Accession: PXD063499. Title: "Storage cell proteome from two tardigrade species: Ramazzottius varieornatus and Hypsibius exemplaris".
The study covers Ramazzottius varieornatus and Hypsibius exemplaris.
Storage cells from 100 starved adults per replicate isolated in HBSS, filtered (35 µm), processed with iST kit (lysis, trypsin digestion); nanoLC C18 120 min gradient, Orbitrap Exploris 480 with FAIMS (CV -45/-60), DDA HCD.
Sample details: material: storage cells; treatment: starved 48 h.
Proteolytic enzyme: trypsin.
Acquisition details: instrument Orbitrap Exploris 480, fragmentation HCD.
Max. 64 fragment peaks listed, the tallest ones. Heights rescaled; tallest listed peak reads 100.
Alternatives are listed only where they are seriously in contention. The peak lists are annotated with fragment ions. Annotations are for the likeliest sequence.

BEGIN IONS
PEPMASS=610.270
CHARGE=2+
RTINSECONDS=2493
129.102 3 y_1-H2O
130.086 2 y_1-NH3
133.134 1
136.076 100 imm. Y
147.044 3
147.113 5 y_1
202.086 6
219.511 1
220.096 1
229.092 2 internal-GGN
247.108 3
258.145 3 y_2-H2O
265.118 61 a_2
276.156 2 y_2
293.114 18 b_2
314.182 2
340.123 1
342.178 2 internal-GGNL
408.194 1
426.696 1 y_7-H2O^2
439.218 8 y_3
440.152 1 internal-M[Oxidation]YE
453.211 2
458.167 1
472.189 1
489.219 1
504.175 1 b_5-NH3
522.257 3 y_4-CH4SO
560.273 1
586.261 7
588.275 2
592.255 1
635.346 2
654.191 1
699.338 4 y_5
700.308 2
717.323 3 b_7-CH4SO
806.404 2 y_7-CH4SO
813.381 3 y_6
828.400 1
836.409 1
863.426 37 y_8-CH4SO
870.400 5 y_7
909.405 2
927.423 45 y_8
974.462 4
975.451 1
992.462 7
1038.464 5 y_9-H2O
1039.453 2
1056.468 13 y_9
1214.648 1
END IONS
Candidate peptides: {"YEGGNLM[Oxidation]YEK": "99%"}
Source protein: glutamate dehydrogenase [NAD(P)(+)] (RvY_13295-1, A0A1D1VP89)
Residues: 382-391
Organism: Ramazzottius varieornatus
Measured neutral mass: 1218.525 Da
Residues the ladder does not order: L6-M7